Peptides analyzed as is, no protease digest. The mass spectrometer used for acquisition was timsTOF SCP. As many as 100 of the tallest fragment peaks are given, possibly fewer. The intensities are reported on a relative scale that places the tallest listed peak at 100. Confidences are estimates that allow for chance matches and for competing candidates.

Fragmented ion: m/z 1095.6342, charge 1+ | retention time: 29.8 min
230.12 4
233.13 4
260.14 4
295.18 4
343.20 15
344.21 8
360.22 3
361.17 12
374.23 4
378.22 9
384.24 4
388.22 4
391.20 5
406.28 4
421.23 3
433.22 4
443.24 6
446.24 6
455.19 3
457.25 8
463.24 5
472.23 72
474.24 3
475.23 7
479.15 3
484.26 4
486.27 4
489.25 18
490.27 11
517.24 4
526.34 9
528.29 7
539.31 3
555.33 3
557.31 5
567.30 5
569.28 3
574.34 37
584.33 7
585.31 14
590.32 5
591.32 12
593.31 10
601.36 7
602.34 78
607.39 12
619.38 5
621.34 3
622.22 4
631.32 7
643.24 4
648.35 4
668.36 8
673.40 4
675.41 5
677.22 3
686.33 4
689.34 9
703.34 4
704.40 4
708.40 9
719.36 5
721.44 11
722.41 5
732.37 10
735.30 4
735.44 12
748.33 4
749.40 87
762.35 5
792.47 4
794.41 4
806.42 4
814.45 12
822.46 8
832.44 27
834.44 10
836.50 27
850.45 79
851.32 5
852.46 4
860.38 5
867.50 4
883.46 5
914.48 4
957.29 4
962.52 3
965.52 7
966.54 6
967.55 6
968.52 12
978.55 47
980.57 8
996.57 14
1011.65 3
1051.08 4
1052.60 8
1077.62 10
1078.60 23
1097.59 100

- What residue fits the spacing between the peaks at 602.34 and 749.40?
  The gap comes to 147.06. The residue that fits is phenylalanine (F), residue mass 147.07.

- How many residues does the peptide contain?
  Peptide length = 9 residues.

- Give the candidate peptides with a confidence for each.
  - KMTQLFTKV [very strong, 99%]

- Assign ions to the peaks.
  y5: 607.39
y6: 735.44
y7: 836.50
y8: 967.55
b2: 260.14
b4: 489.25
b5: 602.34
b6: 749.40
b7: 850.45
b8: 978.55
b4-NH3: 472.23
b5-H2O: 584.33
b5-NH3: 585.31
b6-NH3: 732.37
b7-H2O: 832.44
a5: 574.34
a7: 822.46
prec-H2O: 1077.62
prec-NH3: 1078.60
int. TQ: 230.12
int. TQL: 343.20
int. MTQL: 474.24
int. TQLF: 490.27

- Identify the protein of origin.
  Hypoxia-inducible factor 1-alpha (HIF1A, Q16665), residues 370 to 378.

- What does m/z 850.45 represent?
  m/z 850.45 is assigned as b7, that is, the first 7 residues (KMTQLFT), charge 1+.

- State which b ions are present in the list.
  b2, b4, b5, b6, b7 and b8.

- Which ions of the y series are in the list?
  y5, y6, y7 and y8.